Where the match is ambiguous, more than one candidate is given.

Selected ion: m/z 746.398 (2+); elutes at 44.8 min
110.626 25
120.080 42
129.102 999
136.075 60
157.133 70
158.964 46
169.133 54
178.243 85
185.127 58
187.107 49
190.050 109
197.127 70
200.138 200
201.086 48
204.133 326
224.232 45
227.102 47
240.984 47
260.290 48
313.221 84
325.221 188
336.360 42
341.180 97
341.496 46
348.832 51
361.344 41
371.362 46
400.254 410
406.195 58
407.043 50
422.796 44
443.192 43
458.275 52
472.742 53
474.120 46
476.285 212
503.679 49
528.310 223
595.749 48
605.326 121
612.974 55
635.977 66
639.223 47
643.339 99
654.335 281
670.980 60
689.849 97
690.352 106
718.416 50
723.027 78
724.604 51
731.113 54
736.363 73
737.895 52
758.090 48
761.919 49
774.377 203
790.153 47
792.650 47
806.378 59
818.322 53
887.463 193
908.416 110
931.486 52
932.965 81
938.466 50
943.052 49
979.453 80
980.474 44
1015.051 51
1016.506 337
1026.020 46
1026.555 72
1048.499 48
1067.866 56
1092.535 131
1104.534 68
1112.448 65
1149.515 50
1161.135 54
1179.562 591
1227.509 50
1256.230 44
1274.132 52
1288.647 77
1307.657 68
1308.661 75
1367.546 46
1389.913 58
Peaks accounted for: {"y2 +KG": 204.133, "y4 +PV": 400.254, "y6 +GA": 528.310, "y7 +D": 643.339, "y8 +M": 774.377, "y9 +I": 887.463, "y10 +E": 1016.506, "y11 +Y": 1179.562, "y12 +K": 1307.657, "y12²⁺": 654.335, "y13²⁺ +A": 689.849, "b2 +IA": 185.127, "b3 +K": 313.221, "b4 +Y": 476.285, "b5 +E": 605.326, "b6 +I": 718.416, "b10": 1092.535, "b12 +PV": 1288.647, "y2-NH3": 187.107, "b4-H2O": 458.275, "a2": 157.133, "int(PV-CO)": 169.133, "int(PV)": 197.127, "int(AK)": 200.138, "int(PVK)": 325.221, "int(YEI)": 406.195, "imm. Y": 136.075, "y13²⁺+i": 690.352, "y12+i": 1308.661}
Likeliest peptide: IAKYEIMDGAPVKG
ID confidence: 0.99
Modifications: none
Chemical formula: C67H110N16O20S
Calculated monoisotopic mass: 1490.7803 Da
Bonds covered: 10 of 13
Source protein: Vacuolar protein sorting-associated protein 26A (VPS26A, O75436)
Order not fixed by the main ion series: G9-A10, P11-V12, K13-G14

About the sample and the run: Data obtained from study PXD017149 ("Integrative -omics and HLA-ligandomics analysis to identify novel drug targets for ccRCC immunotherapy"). The sample under study is from Homo sapiens. Recorded for this sample: material: tumor tissue; clinical group: clear cell renal cell carcinoma; extract: HLA class II peptides (Tü39 and L243 immunoprecipitation). Sample preparation did not include digestion with a protease. Tandem mass spectra were obtained on LTQ Orbitrap by means of HCD fragmentation.